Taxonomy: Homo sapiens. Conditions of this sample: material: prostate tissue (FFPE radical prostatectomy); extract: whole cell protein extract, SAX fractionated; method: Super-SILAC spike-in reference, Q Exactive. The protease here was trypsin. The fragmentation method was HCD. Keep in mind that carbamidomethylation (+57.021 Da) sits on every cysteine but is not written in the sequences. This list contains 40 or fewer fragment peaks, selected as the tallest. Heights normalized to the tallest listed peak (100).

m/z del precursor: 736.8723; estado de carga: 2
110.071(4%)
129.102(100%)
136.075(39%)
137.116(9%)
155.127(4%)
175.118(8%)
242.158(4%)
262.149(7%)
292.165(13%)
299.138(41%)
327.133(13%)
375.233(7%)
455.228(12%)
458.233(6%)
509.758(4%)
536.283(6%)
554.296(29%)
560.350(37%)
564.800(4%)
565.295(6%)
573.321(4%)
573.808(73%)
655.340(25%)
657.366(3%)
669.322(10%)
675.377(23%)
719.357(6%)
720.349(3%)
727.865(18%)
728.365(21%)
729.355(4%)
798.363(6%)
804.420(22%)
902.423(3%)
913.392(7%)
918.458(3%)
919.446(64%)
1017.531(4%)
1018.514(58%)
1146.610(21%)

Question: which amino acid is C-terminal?
Residue: arginine (R).

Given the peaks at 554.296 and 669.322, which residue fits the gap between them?
They sit 115.026 apart, and that matches aspartate (D) (residue mass 115.027).

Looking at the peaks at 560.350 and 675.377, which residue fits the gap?
The spacing of 115.027 matches asparagine (N) with deamidation, whose residue mass is 115.027.

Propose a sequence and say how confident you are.
YYKVDEN[+0.9840]GKISR - 99%

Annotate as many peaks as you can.
136.075 (Y immonium), 175.118 (y1), 262.149 (y2), 292.165 (internal-YK), 299.138 (a2), 327.133 (b2), 375.233 (y3), 455.228 (b3), 509.758 (y9^2), 536.283 (b4-H2O), 554.296 (b4), 560.350 (y5), 564.800 (y10-H2O^2), 565.295 (y10-NH3^2), 573.808 (y10^2), 655.340 (y11^2), 657.366 (y6-H2O), 669.322 (b5), 675.377 (y6), 727.865 (parent-H2O^2), 728.365 (parent-H2O^2 iso1), 798.363 (b6), 804.420 (y7), 902.423 (y8-NH3), 913.392 (b7), 919.446 (y8), 1018.514 (y9), 1146.610 (y10)